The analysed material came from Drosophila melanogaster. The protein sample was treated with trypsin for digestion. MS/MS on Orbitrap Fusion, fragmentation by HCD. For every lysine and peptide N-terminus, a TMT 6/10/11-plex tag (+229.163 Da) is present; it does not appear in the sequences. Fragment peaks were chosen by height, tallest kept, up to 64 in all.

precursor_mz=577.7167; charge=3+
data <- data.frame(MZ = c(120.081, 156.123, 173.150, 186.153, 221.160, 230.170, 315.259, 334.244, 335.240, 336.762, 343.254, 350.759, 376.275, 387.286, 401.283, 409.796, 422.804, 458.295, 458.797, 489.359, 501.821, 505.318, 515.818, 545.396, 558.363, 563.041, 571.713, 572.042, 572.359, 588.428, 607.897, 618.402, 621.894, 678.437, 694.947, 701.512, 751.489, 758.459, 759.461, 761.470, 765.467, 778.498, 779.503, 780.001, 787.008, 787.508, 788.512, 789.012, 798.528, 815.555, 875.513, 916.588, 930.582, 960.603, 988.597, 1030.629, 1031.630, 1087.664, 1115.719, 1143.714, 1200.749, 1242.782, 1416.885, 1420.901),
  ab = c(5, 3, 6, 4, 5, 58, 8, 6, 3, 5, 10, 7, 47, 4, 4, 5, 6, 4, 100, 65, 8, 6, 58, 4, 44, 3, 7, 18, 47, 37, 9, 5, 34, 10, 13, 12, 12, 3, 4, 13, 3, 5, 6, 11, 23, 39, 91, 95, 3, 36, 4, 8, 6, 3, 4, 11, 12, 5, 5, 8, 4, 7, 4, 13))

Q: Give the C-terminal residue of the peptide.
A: Lysine, K.

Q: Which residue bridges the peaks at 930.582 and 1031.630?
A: The spacing comes out at 101.048. That corresponds to threonine (T), residue mass 101.048.

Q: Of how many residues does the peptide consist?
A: Residues: 9.

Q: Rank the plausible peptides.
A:
* LKTDNLVLK 0.99

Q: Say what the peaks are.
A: 376.275 = y1 +K, 489.359 = y2 +L, 588.428 = y3 +V, 701.512 = y4 +L, 815.555 = y5 +N, 930.582 = y6 +D, 1031.630 = y7 +T, 694.947 = y8 2+ +K, 343.254 = b1 +L, 350.759 = b2 2+ +K, 401.283 = b3 2+ +T, 916.588 = b4 +D, 458.797 = b4 2+, 1030.629 = b5 +N, 515.818 = b5 2+, 1143.714 = b6 +L, 572.359 = b6 2+, 1242.782 = b7 +V, 621.894 = b7 2+, 678.437 = b8 2+ +L, 798.528 = y5-NH3, 315.259 = a1, 1115.719 = a6, 571.713 = precursor-H2O 3+, 572.042 = precursor-NH3 3+, 230.170 = intact tag

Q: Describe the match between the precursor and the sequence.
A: The error is +0.5 ppm, given a calculated m/z of 577.7164.